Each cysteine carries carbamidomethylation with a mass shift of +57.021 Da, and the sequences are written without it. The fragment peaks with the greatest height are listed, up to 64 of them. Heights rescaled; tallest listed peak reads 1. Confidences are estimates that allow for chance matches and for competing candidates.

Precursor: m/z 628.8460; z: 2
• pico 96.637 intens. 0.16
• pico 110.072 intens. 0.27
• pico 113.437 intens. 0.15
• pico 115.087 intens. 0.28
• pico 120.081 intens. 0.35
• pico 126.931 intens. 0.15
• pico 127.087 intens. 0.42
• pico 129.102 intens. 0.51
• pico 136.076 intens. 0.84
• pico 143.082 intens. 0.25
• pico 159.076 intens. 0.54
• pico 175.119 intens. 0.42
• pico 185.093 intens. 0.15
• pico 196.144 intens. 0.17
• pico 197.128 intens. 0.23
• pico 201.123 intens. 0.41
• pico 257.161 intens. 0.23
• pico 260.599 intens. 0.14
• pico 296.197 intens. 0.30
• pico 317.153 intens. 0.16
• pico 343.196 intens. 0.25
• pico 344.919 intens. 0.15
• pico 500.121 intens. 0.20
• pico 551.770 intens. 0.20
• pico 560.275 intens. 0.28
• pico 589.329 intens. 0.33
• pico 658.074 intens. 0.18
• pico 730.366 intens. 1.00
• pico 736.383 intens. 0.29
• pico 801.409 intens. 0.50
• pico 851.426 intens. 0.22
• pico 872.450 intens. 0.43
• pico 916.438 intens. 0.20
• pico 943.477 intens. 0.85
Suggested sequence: ISLAAAPESLER
How sure: very strong
Could also be: n/a
PTMs: none; Mass error: +0.2 ppm; Intensity explained: 37%; Cleavages seen: 6 of 11; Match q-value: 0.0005; Measured neutral mass: 1255.677 Da; Order taken from the database: I1-S2, P7-E11
Assignments: 175.119 y1 | 201.123 b2 | 296.197 b3-H2O | 343.196 int. SLAA | 730.366 y6 | 801.409 y7 | 872.450 y8 | 943.477 y9

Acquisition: The biological source of the sample is Pseudomonas aeruginosa BWHPSA046. Experimental condition: strain: PAO1; material: total cell lysate; extract: streptavidin enrichment of desthiobiotin-clicked proteins. Protease used: trypsin. Acquired on Q Exactive Plus. Processing: isotope clusters collapsed and converted to charge 1; other peaks left as measured.